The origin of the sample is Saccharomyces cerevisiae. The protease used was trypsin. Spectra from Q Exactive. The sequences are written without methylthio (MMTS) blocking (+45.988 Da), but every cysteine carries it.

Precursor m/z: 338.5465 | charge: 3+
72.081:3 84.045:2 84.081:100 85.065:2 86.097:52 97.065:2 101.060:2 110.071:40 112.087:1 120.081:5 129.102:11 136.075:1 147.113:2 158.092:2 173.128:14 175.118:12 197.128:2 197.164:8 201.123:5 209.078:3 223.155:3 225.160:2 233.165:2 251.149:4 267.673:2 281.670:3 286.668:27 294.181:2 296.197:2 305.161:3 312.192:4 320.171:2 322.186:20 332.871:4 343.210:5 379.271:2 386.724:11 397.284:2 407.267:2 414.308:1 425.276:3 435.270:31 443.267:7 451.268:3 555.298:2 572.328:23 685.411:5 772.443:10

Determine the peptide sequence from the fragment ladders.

The precursor, m/z 338.5465 with charge state 3+, has neutral mass 1012.618 Da.

y ions in order from the C-terminus, measured from water plus a proton (19.018):
y1 175.118: +156.100 = R
y2 322.186: +147.068 = F
y3 435.270: +113.084 = L/I
y4 572.328: +137.058 = H
y5 685.411: +113.083 = L/I
y6 772.443: +87.032 = S
From the end of the y ladder to the whole peptide (MH+): 241.18 = perhaps K + L/I (order unknown)

So far the sequence reads <gap 241.18>SLHLFR, with masses in place of the unread parts. L = Leu or Ile.

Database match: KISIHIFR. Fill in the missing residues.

KI accounts for the 241.18 gap (calc. 241.179).
The peptide's calculated mass is 1012.618 Da.

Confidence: 99%
Peaks accounted for: [(84.081, "K-NH3 immonium"), (86.097, "L/I immonium"), (110.071, "H immonium"), (112.087, "R-NH3 immonium"), (120.081, "F immonium"), (158.092, "y(1)-NH3"), (173.128, "int(IS-CO)"), (175.118, "y(1)"), (201.123, "int(IS)"), (223.155, "int(IH-CO)"), (225.160, "b(2)-NH3"), (251.149, "int(IH)"), (281.670, "b(5)-NH3++"), (286.668, "y(4)++"), (305.161, "y(2)-NH3"), (312.192, "b(3)-NH3"), (322.186, "y(2)"), (332.871, "precursor-NH3+++"), (343.210, "y(5)++"), (386.724, "y(6)++"), (425.276, "b(4)-NH3"), (435.270, "y(3)"), (443.267, "y(7)++"), (451.268, "int(ISIH)"), (555.298, "y(4)-NH3"), (572.328, "y(4)"), (685.411, "y(5)"), (772.443, "y(6)")]